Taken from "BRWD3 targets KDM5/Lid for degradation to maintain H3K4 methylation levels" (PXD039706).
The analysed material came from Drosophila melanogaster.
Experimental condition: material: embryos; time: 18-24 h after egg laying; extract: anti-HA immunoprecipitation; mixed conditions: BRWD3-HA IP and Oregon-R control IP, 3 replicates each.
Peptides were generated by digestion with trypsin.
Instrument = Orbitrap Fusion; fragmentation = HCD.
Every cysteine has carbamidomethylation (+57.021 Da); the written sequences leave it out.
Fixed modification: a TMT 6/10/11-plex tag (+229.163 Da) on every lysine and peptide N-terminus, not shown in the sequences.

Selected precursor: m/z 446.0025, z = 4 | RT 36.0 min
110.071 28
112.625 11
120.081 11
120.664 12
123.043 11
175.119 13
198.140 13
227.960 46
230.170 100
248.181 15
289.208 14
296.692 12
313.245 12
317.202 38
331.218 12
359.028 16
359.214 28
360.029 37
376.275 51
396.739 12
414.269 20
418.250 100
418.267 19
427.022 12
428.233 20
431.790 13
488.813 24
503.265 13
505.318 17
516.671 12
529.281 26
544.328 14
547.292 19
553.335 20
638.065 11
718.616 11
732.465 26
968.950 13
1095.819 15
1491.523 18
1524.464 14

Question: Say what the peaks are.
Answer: intact tag = 230.170; a1 = 331.218; b1 = 359.214; y1 = 376.275; a2 = 418.250; b2-18 = 428.233; y3^2 = 431.790; y4^2 = 488.813; y2 = 505.318; b3-18 = 529.281; y5-18^2 = 544.328; b3 = 547.292; y5^2 = 553.335

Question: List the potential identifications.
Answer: ESTEENKEK
Reliability: 99%

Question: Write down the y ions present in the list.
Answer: y1, y2, y3, y4 and y5.

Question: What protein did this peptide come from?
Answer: Failed axon connections (fax, Q95RI5), residues 406 to 414 (other genes whose proteins hold it: 1).

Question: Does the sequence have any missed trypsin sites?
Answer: 1 found, after K7.

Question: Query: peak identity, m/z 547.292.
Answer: Peak m/z 547.292 -> b3: the first 3 residues (EST), charge 1+.